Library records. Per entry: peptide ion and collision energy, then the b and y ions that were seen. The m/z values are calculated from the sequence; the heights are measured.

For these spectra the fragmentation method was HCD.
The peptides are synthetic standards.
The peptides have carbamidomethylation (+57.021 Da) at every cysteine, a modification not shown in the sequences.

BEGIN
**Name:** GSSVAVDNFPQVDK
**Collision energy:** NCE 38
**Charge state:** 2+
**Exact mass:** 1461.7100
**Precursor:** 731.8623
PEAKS
145.061=5 "b2+"
147.113=11 "y1+"
232.093=7 "b3+"
262.140=19 "y2+"
331.161=5 "b4+"
361.208=24 "y3+"
402.198=4 "b5+"
489.267=6 "y4+"
586.320=100 "y5+"
730.337=1 "b8+"
733.388=13 "y6+"
847.431=9 "y7+"
962.458=17 "y8+"
1061.526=10 "y9+"
1132.563=11 "y10+"
1231.632=1 "y11+"
END

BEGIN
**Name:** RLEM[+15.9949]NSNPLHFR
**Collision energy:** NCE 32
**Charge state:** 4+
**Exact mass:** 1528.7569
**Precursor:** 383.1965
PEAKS
175.119=94 "y1+"
230.127=18 "y3++"
270.192=63 "b2+"
322.187=50 "y2+"
335.195=44 "y5++"
399.235=83 "b3+"
459.246=100 "y3+"
546.270=16 "b4+"
572.330=24 "y4+"
669.383=54 "y5+"
783.426=7 "y6+"
END

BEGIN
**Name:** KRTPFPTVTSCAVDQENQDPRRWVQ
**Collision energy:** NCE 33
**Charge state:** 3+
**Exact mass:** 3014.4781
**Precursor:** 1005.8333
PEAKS
147.076=8 "y1+"
246.145=2 "y2+"
285.203=4 "b2+"
386.251=2 "b3+"
414.740=1 "b7++"
421.243=100 "y6++"
464.274=1 "b8++"
514.798=1 "b9++"
542.786=1 "y8++"
588.325=3 "y4+"
599.807=6 "y9++"
630.372=3 "b5+"
664.329=2 "y10++"
673.848=2 "b12++"
723.382=1 "b13++"
728.358=21 "y11++"
780.896=2 "b14++"
785.871=1 "y12++"
841.479=12 "y6+"
870.924=2 "y14++"
966.468=1 "b17++"
1088.010=3 "b19++"
1193.564=3 "y20++"
1198.608=1 "y9+"
1315.624=3 "y22++"
1366.148=1 "y23++"
1560.784=1 "b14+"
END

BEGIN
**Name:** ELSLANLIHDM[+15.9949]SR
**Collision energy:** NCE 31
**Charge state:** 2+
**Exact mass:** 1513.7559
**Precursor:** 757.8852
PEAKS
175.119=8 "y1+"
243.134=22 "b2+"
262.151=6 "y2+"
330.166=34 "b3+"
409.186=24 "y3+"
443.250=6 "b4+"
444.224=1 "y7++"
496.282=14 "b9++"
501.245=15 "y8++"
514.287=9 "b5+"
524.213=30 "y4+"
536.764=24 "y9++"
593.306=35 "y10++"
628.330=14 "b6+"
636.822=56 "y11++"
661.272=100 "y5+"
693.364=13 "y12++"
741.414=16 "b7+"
774.356=71 "y6+"
854.498=5 "b8+"
887.440=26 "y7+"
991.557=7 "b9+"
1001.483=61 "y8+"
1072.520=55 "y9+"
1106.584=6 "b10+"
1185.604=10 "y10+"
1272.636=17 "y11+"
END

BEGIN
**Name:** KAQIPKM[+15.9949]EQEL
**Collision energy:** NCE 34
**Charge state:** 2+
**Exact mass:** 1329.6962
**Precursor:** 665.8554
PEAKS
132.102=12 "y1+"
200.139=23 "b2+"
261.145=5 "y2+"
328.198=38 "b3+"
389.203=4 "y3+"
407.236=2 "b7++"
441.282=100 "b4+"
471.758=2 "b8++"
535.787=8 "b9++"
538.335=4 "b5+"
566.289=9 "y9++"
600.308=7 "b10++"
665.281=6 "y5+"
793.376=5 "y6+"
890.429=69 "y7+"
942.508=6 "b8+"
1003.513=8 "y8+"
END

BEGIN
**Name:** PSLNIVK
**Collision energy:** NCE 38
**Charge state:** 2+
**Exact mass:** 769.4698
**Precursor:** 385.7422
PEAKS
147.113=64 "y1+"
185.092=32 "b2+"
246.181=38 "y2+"
298.176=18 "b3+"
359.265=9 "y3+"
412.219=100 "b4+"
473.308=12 "y4+"
525.303=12 "b5+"
586.392=5 "y5+"
673.424=22 "y6+"
END

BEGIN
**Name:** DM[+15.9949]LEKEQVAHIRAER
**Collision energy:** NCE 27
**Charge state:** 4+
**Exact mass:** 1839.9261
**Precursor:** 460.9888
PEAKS
175.119=2 "y1+"
263.070=18 "b2+"
266.154=1 "y4++"
284.831=1 "y7+++"
317.854=1 "y8+++"
322.696=1 "y5++"
360.540=1 "y9+++"
376.154=2 "b3+"
381.671=1 "b6++"
391.225=7 "y6++"
403.555=1 "y10+++"
426.744=27 "y7++"
446.253=22 "y11+++"
476.278=21 "y8++"
489.267=26 "y12+++"
505.196=2 "b4+"
526.962=100 "y13+++"
531.300=1 "y4+"
540.307=15 "y9++"
575.974=3 "y14+++"
604.828=18 "y10++"
668.876=11 "y11++"
733.397=2 "y12++"
762.334=1 "b6+"
890.392=1 "b7+"
END

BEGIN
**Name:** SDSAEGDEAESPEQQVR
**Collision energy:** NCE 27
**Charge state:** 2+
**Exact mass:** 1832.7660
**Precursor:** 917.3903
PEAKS
175.119=13 "y1+"
203.066=4 "b2+"
274.187=8 "y2+"
290.098=13 "b3+"
361.135=11 "b4+"
402.246=13 "y3+"
490.178=14 "b5+"
530.305=10 "y4+"
547.199=5 "b6+"
659.347=3 "y5+"
662.226=11 "b7+"
737.326=4 "y13++"
756.400=89 "y6+"
772.845=6 "y14++"
791.269=12 "b8+"
843.432=100 "y7+"
862.306=15 "b9+"
972.474=61 "y8+"
991.349=16 "b10+"
1043.512=55 "y9+"
1078.381=9 "b11+"
1172.554=31 "y10+"
1287.581=21 "y11+"
1344.603=55 "y12+"
1473.645=19 "y13+"
END

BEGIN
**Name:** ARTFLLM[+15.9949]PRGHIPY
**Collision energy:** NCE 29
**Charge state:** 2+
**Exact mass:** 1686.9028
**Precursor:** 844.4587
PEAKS
182.081=3 "y1+"
228.146=18 "b2+"
279.134=100 "y2+"
329.193=6 "b3+"
392.218=20 "y3+"
476.262=3 "b4+"
550.289=5 "y9++"
551.813=6 "b9++"
580.324=3 "b10++"
586.298=4 "y5+"
589.346=3 "b5+"
648.853=16 "b11++"
702.430=10 "b6+"
705.395=41 "b12++"
753.922=6 "b13++"
839.452=24 "y7+"
849.465=9 "b7+"
986.488=4 "y8+"
1099.572=4 "y9+"
1460.772=7 "y12+"
END

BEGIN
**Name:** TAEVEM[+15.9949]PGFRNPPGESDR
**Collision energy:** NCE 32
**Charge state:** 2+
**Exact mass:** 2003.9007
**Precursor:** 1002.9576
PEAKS
173.092=17 "b2+"
175.119=100 "y1+"
290.146=5 "y2+"
302.135=32 "b3+"
377.178=34 "y3+"
401.203=10 "b4+"
530.246=9 "b5+"
587.784=5 "y10++"
660.295=12 "y6+"
664.821=30 "y12++"
738.338=22 "y13++"
757.348=82 "y7+"
852.394=15 "y15++"
871.390=24 "y8+"
1248.568=12 "b11+"
1628.737=4 "b15+"
1830.796=8 "b17+"
END

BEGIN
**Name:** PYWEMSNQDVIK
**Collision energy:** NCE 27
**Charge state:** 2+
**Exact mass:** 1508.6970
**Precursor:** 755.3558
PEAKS
147.113=34 "y1+"
260.197=25 "y2+"
261.123=84 "b2+"
447.203=21 "b3+"
474.292=9 "y4+"
576.245=36 "b4+"
625.298=9 "y10++"
706.829=5 "y11++"
707.286=10 "b5+"
716.394=10 "y6+"
803.426=48 "y7+"
934.466=80 "y8+"
1063.509=65 "y9+"
1151.446=15 "b9+"
1249.588=100 "y10+"
1412.651=19 "y11+"
END

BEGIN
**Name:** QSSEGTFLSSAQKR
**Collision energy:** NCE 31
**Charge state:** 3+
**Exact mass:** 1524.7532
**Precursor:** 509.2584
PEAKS
175.119=10 "y1+"
216.098=4 "b2+"
251.658=1 "y4++"
295.174=7 "y5++"
303.214=4 "y2+"
338.690=18 "y6++"
395.233=14 "y7++"
431.272=6 "y3+"
468.767=21 "y8++"
502.310=12 "y4+"
519.291=14 "y9++"
547.801=48 "y10++"
589.342=34 "y5+"
612.323=12 "y11++"
655.839=16 "y12++"
676.374=100 "y6+"
699.355=12 "y13++"
737.310=1 "b7+"
789.458=28 "y7+"
936.526=8 "y8+"
1094.595=2 "y10+"
END

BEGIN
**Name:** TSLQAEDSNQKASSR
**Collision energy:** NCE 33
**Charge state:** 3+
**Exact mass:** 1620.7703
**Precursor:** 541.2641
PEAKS
175.119=4 "y1+"
189.087=20 "b2+"
262.151=3 "y2+"
274.661=1 "y5++"
302.171=2 "b3+"
338.690=1 "y6++"
349.183=14 "y3+"
395.712=2 "y7++"
420.220=28 "y4+"
430.230=4 "b4+"
439.228=22 "y8++"
496.741=21 "y9++"
501.267=1 "b5+"
548.315=15 "y5+"
561.263=25 "y10++"
596.781=100 "y11++"
660.811=30 "y12++"
676.374=8 "y6+"
717.353=20 "y13++"
760.869=6 "y14++"
790.417=6 "y7+"
877.449=10 "y8+"
992.476=12 "y9+"
1121.518=8 "y10+"
1192.555=10 "y11+"
END

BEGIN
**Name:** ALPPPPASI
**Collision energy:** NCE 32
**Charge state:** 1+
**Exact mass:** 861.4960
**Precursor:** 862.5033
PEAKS
185.128=1 "b2+"
219.134=1 "y2+"
282.181=1 "b3+"
290.171=1 "y3+"
379.234=2 "b4+"
387.224=5 "y4+"
476.287=1 "b5+"
484.277=46 "y5+"
581.329=34 "y6+"
644.377=1 "b7+"
678.382=100 "y7+"
731.409=1 "b8+"
END